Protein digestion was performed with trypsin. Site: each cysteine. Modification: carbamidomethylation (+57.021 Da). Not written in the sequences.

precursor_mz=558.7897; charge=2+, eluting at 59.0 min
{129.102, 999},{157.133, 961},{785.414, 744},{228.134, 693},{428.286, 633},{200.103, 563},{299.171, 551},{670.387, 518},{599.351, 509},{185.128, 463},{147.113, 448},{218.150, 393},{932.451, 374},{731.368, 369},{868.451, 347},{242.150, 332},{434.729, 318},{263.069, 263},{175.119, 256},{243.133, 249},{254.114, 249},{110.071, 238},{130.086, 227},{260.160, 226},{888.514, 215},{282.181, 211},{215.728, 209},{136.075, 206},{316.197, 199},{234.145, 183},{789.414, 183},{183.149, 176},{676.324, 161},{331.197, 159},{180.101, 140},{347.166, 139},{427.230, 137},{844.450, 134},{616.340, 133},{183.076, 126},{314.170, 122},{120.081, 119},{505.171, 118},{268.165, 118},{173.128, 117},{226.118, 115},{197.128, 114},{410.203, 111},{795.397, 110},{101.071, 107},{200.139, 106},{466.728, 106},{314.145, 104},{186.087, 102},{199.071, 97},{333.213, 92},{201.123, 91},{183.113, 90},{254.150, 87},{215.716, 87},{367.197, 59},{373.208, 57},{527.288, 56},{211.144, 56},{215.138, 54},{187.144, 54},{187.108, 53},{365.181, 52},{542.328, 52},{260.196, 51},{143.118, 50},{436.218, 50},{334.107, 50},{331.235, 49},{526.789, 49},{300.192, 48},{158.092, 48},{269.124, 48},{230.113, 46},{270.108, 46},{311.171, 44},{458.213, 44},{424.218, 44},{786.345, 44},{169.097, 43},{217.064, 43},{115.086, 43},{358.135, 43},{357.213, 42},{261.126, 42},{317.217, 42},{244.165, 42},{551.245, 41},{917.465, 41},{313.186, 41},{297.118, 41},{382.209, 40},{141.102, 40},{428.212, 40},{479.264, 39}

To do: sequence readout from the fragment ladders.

The uncharged mass of the precursor at m/z 558.7897 (2+) is 1115.565 Da.

From a start of water plus a proton (19.018), the y ions read from the C-terminal end:
y1 147.113: +128.095 = K
y2 218.150: +71.037 = A
y3 331.235: +113.085 = L/I
y4 428.286: +97.051 = P
y5 542.328: +114.042 = N
y6 599.351: +57.023 = G
y7 670.387: +71.036 = A
y8 785.414: +115.027 = D
y9 932.451: +147.037 = M(+15.99)
Mass difference, last y ion to MH+: 184.12 = a gap consistent with A + L/I

b ions, from the N-terminus, starting at a proton (1.007):
b2 185.128: +184.121 = a gap consistent with A + L/I
b 786.345: +601.217 = residues not identified by this step
Step from the last b ion to MH+ less water: 312.22 = tentatively R + R

Putting the steps together: [184.121 Da]M[Oxidation]DAGNPLAK. This is not a full sequence. Leu and Ile weigh the same, so both are written L.

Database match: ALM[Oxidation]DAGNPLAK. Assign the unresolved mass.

184.121 = AL (calculated 184.121)
The whole peptide comes to 1115.564 Da, against 1115.565 measured.

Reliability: 0.99
Fragment matches: 129.102 is y1-H2O; 130.086 is y1-NH3; 147.113 is y1; 157.133 is a2; 185.128 is b2; 200.139 is y2-H2O; 201.123 is y2-NH3; 218.150 is y2; 268.165 is b3-CH4SO; 269.124 is int. GNP; 282.181 is int. PLA; 331.235 is y3; 334.107 is int. M[Oxidation]DA; 358.135 is int. DAGN; 382.209 is int. GNPL; 428.286 is y4; 434.729 is y9-CH4SO++; 458.213 is y9-NH3++; 466.728 is y9++; 526.789 is precursor-CH4SO++; 527.288 is precursor-CH4SO++ isotope; 542.328 is y5; 599.351 is y6; 670.387 is y7; 785.414 is y8; 786.345 is b8; 868.451 is y9-CH4SO; 932.451 is y9